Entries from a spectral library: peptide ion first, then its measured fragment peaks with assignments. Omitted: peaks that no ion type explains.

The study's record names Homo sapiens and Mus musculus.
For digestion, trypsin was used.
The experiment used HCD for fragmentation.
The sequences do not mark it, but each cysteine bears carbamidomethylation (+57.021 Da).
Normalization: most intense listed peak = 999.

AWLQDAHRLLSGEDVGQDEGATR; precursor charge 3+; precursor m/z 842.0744
110.071  999 (imm(H))
175.119  129 (y_1)
258.124  391 (b_2)
533.268  143 (y_5)
602.830  146 (b_10^2)
796.894  204 (b_14^2)
797.389  345 (b_14^2 M+1)
818.398  136 (y_22^3)
833.382  618 (y_8)
920.436  135 (y_17^2)
932.438  222 (y_9)
955.955  197 (y_18^2)
1013.491  501 (y_19^2)
1047.453  189 (y_10)
1068.983  154 (y_20-NH3^2)
1077.509  392 (y_20^2)
1134.049  509 (y_21^2)
1233.538  161 (y_12)
1320.571  182 (y_13)
Posterior probability: 99%

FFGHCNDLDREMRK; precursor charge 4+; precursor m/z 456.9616
110.071  136 (imm(H))
120.081  999 (imm(F))
129.102  86 (y_1-H2O)
130.086  36 (y_1-NH3)
147.112  56 (y_1)
167.093  30 (int. GH-CO)
195.087  76 (int. GH)
267.150  65 (a_2)
342.158  32 (int. FGH)
360.202  26 (y_5^2)
434.254  18 (y_3)
474.258  74 (y_7^2)
491.894  166 (y_11^3)
510.901  140 (y_12^3)
559.923  107 (y_13^3)
588.794  63 (y_9^2)
660.298  32 (y_10-NH3^2)
668.808  196 (y_10^2)
765.849  26 (y_12^2)
766.348  35 (y_12^2 M+1)
Posterior probability: 99%

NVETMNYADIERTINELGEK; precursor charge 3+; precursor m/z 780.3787
129.102  84 (y_1-H2O)
130.086  44 (y_1-NH3)
136.075  39 (imm(Y))
147.113  84 (y_1)
186.124  999 (a_2)
197.091  35 (b_2-NH3)
201.123  31 (int. VE-CO)
213.087  27 (int. ET-H2O)
214.118  341 (b_2)
229.118  24 (int. VE)
231.096  26 (int. ET)
246.091  25 (int. MN)
258.145  24 (y_2-H2O)
276.155  32 (y_2)
333.177  119 (y_3)
343.161  99 (b_3)
426.197  24 (b_4-H2O)
444.208  32 (b_4)
446.262  86 (y_4)
575.307  24 (y_5)
651.356  53 (y_11^2)
689.345  52 (y_6)
708.867  38 (y_12^2)
744.387  107 (y_13^2)
825.920  140 (y_14^2)
874.431  40 (y_15-NH3^2)
882.942  256 (y_15^2)
948.461  231 (y_16^2)
989.984  28 (y_17-H2O^2)
990.481  43 (y_17-NH3^2)
998.985  422 (y_17^2)
1054.505  197 (y_18-H2O^2)
1059.575  33 (y_9)
1063.510  738 (y_18^2)
1188.622  32 (y_10)
1301.707  46 (y_11)
1416.731  45 (y_12)
1487.763  65 (y_13)
1650.828  21 (y_14)
Posterior probability: 99%